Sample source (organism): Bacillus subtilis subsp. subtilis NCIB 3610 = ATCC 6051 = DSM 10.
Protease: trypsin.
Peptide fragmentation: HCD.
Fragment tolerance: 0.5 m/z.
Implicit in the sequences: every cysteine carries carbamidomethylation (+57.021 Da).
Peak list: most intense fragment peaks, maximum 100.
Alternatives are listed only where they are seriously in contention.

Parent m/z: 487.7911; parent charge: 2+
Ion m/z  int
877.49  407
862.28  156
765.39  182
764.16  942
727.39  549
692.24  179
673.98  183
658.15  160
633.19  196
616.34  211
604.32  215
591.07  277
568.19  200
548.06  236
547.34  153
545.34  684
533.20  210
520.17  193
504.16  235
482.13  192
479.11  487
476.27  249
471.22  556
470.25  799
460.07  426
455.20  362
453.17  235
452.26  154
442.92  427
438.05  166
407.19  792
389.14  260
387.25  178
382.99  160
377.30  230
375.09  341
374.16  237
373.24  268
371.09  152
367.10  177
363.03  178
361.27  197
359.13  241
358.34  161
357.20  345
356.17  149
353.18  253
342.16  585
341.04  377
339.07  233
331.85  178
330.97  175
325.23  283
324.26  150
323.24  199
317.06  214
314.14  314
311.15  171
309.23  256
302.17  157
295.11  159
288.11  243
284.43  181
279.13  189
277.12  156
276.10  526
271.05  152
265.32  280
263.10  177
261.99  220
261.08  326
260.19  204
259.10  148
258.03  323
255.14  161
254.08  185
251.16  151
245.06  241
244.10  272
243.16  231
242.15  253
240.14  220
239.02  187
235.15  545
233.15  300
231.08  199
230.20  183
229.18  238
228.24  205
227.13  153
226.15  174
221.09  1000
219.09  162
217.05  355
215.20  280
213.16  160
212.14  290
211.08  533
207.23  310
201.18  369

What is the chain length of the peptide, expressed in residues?
Residue count: 8.

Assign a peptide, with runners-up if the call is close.
PLMILPYK - 0.95

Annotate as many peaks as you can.
407.19: y3, 520.17: y4, 877.49: y7, 211.08: b2, 342.16: b3, 455.20: b4, 389.14: y3-H2O, 616.34: y5-NH3, 314.14: a3, 479.11: prec-H2O²⁺

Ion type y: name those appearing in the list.
y3, y4 and y7.

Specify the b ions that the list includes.
b2, b3 and b4.